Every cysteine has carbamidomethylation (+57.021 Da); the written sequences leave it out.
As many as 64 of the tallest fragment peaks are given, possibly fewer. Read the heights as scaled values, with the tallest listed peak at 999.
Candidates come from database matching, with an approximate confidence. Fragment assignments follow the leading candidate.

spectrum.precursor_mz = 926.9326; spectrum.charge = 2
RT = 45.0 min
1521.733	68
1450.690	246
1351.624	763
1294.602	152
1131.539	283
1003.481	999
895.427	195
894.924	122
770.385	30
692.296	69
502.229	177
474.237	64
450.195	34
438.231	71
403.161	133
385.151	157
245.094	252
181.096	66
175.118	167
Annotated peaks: [(175.118, "y1"), (181.096, "b2-CH4SO"), (245.094, "b2"), (385.151, "b4-H2O"), (403.161, "b4"), (438.231, "b5-CH4SO"), (474.237, "a5"), (502.229, "b5"), (692.296, "y6"), (894.924, "p-CH4SO 2+"), (895.427, "p-CH4SO 2+ isotope"), (1003.481, "y9"), (1131.539, "y10"), (1294.602, "y11"), (1351.624, "y12"), (1450.690, "y13"), (1521.733, "y14")]
Leading candidate: M[Oxidation]PSAVGYQPTLAEEMGR, probability 0.99
Monoisotopic mass: 1851.8495 Da; Precursor error: +0.6 ppm; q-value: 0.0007

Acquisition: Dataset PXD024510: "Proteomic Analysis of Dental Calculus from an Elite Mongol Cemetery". Dental calculus demineralised and proteins extracted by SP3 modified for calculus, trypsin digestion; nanoLC on C18 HSS T3 column, Q Exactive or Q Exactive HF, data-dependent top-12 HCD. Cleaved with trypsin.